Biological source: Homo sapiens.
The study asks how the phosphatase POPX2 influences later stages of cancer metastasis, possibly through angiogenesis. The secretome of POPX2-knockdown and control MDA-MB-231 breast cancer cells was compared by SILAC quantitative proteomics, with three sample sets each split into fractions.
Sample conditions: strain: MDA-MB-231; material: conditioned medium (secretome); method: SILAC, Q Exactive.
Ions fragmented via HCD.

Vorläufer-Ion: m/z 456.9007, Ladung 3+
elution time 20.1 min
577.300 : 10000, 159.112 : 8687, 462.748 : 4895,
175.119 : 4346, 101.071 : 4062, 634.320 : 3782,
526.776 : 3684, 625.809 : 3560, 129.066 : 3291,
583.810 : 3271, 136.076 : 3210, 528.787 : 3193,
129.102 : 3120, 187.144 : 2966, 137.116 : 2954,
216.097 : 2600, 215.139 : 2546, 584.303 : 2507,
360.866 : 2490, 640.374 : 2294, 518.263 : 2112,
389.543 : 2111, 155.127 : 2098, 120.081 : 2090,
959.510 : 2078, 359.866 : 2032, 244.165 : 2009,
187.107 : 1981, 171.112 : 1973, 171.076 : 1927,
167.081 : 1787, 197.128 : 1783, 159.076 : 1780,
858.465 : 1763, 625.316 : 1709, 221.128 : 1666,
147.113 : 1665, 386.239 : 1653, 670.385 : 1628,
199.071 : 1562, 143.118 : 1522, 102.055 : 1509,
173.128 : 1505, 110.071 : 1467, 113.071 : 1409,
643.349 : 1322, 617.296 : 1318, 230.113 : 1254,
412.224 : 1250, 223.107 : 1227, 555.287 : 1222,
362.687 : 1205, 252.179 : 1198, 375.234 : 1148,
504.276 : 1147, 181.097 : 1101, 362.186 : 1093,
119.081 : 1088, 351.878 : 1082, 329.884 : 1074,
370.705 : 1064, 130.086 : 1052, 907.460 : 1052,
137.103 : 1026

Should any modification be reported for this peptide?
No reportable modification.

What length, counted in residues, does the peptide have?
The peptide is 11 residues long.

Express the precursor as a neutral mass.
The calculation (m/z − 1.00728) × 3 returns 1367.680 Da.

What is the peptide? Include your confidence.
1) TNTQTYRESLR (0.99)

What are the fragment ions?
[(175.119, "y1"), (375.234, "y3"), (504.276, "y4"), (412.224, "y6++"), (462.748, "y7++"), (526.776, "y8++"), (577.300, "y9++"), (634.320, "y10++"), (216.097, "b2"), (643.349, "y5-NH3"), (907.460, "y7-NH3"), (518.263, "y8-NH3++"), (625.316, "y10-H2O++"), (625.809, "y10-NH3++"), (199.071, "b2-NH3"), (101.071, "immonium Q"), (102.055, "immonium E"), (136.076, "immonium Y")]

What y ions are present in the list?
y1, y3, y4, y6, y7, y8, y9 and y10.

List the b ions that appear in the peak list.
b2.

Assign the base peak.
m/z 577.300 is assigned as y9++, that is, the last 9 residues (TQTYRESLR), charge 2+.

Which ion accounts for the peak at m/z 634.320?
m/z 634.320 corresponds to y10++, i.e. the last 10 residues (NTQTYRESLR), charge 2+.